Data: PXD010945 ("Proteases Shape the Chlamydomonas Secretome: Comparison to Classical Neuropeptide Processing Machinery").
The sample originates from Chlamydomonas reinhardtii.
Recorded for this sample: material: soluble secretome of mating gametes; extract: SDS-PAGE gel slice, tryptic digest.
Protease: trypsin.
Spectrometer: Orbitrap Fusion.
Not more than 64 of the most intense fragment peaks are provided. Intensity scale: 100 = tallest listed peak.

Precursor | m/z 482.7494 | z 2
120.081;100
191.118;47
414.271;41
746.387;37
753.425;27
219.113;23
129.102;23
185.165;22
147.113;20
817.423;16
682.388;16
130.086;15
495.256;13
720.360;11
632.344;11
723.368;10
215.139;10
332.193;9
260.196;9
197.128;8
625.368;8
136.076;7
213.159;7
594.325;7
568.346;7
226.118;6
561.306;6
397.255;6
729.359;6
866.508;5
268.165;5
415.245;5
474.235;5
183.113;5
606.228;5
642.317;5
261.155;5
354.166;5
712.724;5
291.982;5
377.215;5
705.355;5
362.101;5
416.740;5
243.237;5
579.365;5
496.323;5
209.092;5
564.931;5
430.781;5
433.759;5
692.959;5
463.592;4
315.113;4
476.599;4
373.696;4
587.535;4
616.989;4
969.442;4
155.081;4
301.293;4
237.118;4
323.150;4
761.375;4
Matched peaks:
ion	m/z
y1	147.11
y2	260.20
y4	414.27
y5	561.31
y6	632.34
y7	746.39
y7^2	373.70
y8	817.42
b2	219.11
y1-H2O	129.10
y1-NH3	130.09
y6-CH4SO	568.35
y7-CH4SO	682.39
y7-NH3	729.36
y8-CH4SO	753.43
a2	191.12
precursor-NH3^2	474.24
PG internal	155.08
PGL internal	268.17
F immonium	120.08
Call: FANAM(ox)PGLK (99%)
PTMs: oxidation on M5
Elemental formula: C43H69N11O12S
Share of listed intensity explained: 61%
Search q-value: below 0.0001
Protein: Sulfatase N-terminal domain-containing protein (CHLRE_04g226550v5, A0A2K3DUP3)
Position in protein: 212-220
Species: Chlamydomonas reinhardtii
Measured neutral mass: 963.484 Da